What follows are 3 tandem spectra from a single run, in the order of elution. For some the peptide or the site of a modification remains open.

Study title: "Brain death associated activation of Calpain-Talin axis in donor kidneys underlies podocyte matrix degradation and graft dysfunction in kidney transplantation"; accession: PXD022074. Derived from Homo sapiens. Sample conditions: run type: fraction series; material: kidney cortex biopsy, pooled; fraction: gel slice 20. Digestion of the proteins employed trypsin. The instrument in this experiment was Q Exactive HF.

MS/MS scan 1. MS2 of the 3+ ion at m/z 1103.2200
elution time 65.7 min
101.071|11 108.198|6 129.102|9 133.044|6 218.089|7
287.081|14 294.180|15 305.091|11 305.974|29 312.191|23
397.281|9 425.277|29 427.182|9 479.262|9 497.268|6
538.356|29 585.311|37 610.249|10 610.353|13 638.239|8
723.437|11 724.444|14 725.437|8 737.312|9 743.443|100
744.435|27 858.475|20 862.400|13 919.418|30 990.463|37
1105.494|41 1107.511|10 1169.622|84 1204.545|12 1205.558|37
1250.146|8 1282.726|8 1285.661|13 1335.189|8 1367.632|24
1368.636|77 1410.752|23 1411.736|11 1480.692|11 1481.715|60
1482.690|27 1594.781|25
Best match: GSC(cam)FWVAESEEKVVGMVGALPVDDPTLREK at M+2 (prob. 60%)
Matched peaks:
129.102,y1-18
133.044,immonium C(cam)
287.081,b3-18
294.180,internal PTL-18
305.091,b3
312.191,internal PTL
427.182,internal PVDD
585.311,y10(2+)
610.249,a5
638.239,b5
725.437,y6-18
737.312,b6
743.443,y6
858.475,y7
1169.622,y10
1410.752,y13

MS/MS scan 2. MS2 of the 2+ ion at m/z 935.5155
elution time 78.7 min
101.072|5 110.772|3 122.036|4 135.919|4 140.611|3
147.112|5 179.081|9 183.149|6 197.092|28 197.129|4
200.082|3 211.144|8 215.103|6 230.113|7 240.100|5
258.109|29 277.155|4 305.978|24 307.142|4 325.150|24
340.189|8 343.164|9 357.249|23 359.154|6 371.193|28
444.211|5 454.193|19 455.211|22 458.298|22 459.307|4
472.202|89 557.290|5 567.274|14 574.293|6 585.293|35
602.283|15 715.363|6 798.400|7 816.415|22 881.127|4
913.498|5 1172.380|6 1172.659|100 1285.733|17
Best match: (ac)-ATQELIPIEDFITPLK (prob. 85%)
Monoisotopic mass: 1869.0135 Da; Protein's organism: Homo sapiens
Matched peaks:
101.072,immonium Q
147.112,y1
183.149,internal IP-28
197.092,b2-18
211.144,internal IP
215.103,b2
230.113,internal TQ
240.100,internal QE-18
258.109,internal QE
325.150,b3-18
340.189,internal PIE
343.164,b3
357.249,y3
359.154,internal TQE
371.193,internal QEL
444.211,a4
454.193,b4-18
455.211,internal PIED
458.298,y4
472.202,b4
557.290,a5
567.274,b5-18
585.293,b5
602.283,internal PIEDF
715.363,internal PIEDFI
1172.659,y10
1285.733,y11

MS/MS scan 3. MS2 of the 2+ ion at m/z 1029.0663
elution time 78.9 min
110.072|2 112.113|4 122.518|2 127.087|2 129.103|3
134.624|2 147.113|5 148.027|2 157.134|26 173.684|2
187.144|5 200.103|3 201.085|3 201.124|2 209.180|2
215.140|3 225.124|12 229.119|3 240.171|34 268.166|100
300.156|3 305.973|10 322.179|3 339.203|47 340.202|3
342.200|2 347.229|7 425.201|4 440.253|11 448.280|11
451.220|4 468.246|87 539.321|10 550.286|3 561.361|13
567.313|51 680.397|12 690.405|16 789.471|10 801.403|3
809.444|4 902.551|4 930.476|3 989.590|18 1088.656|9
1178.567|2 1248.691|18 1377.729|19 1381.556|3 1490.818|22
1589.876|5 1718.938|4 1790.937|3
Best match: (+26)-LQAEVLEC(cam)VSLVELTSLK (prob. 90%)
Monoisotopic mass: 2056.1126 Da; Protein's organism: Homo sapiens
Matched peaks:
112.113,a1
129.103,y1-18
147.113,y1
187.144,internal LT-28
200.103,internal QA
201.085,internal AE
201.124,internal SL
215.140,internal LT
229.119,internal EV
240.171,a2
268.166,b2
300.156,internal AEV
322.179,b3-17
339.203,b3
342.200,internal EVL
347.229,y3
440.253,a4
448.280,y4
451.220,b4-17
468.246,b4
539.321,a5
550.286,b5-17
561.361,y5
567.313,b5
680.397,b6
690.405,y6
789.471,y7
809.444,b7
902.551,y8
989.590,y9
1088.656,y10
1248.691,y11
1377.729,y12
1490.818,y13
1589.876,y14
1718.938,y15